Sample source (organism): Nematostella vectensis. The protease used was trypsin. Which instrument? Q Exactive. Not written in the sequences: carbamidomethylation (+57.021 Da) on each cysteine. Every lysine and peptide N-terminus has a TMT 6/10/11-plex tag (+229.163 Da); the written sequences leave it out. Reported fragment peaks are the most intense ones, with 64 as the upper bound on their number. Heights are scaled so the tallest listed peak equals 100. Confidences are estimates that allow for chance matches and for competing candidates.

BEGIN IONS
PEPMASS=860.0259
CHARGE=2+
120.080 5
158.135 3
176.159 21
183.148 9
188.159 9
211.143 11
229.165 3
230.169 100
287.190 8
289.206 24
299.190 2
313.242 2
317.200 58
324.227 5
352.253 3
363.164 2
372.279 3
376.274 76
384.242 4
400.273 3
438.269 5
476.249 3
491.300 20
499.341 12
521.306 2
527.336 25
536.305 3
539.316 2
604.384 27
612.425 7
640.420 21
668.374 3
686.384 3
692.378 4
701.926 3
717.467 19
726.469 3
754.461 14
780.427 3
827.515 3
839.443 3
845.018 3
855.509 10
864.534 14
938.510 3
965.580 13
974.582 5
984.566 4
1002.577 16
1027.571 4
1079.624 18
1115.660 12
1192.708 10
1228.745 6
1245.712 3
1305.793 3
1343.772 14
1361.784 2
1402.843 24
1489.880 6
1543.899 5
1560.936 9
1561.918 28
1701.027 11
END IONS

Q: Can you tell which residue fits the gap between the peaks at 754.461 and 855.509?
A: The residue mass of threonine (T) is 101.048, which matches the gap of 101.048.

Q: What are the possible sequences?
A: SPLLNTFILDK
Match confidence: secure

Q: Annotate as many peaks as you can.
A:
| m/z | ion |
|---|---|
| 230.169 | whole tag |
| 376.274 | y1+ |
| 317.200 | b1+ |
| 604.384 | y3+ |
| 527.336 | b3+ |
| 1402.843 | y10+ |
| 289.206 | a1+ |
| 640.420 | b4+ |
| 491.300 | y2+ |
| 717.467 | y4+ |
| 1079.624 | y7+ |
| 1002.577 | b7+ |
| 754.461 | b5+ |
| 864.534 | y5+ |
| 1343.772 | b10+ |
| 965.580 | y6+ |
| 1115.660 | b8+ |
| 499.341 | a3+ |
| 211.143 | int(PL) |
| 1192.708 | y8+ |
| 855.509 | b6+ |
| 183.148 | int(PL-CO) |
| 612.425 | a4+ |
| 1228.745 | b9+ |
| 120.080 | immonium F |
| 974.582 | a7+ |
| 438.269 | int(PLLN) |
| 324.227 | int(PLL) |
| 984.566 | b7-H2O+ |
| 686.384 | int(PLLNTF) |
| 827.515 | a6+ |
| 1305.793 | y9+ |
| 701.926 | y10++ |
| 726.469 | a5+ |
| 476.249 | int(LNTF) |
| 363.164 | int(NTF) |
| 539.316 | int(PLLNT) |

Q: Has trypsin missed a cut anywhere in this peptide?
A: Missed sites: 0.

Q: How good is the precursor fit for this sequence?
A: The expected m/z is 860.0265, making the error -0.7 ppm.

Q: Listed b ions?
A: b1, b3, b4, b5, b6, b7, b8, b9 and b10.

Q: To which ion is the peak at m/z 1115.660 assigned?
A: m/z 1115.660 is due to b8+, that is, the first 8 residues (SPLLNTFI), charge 1+.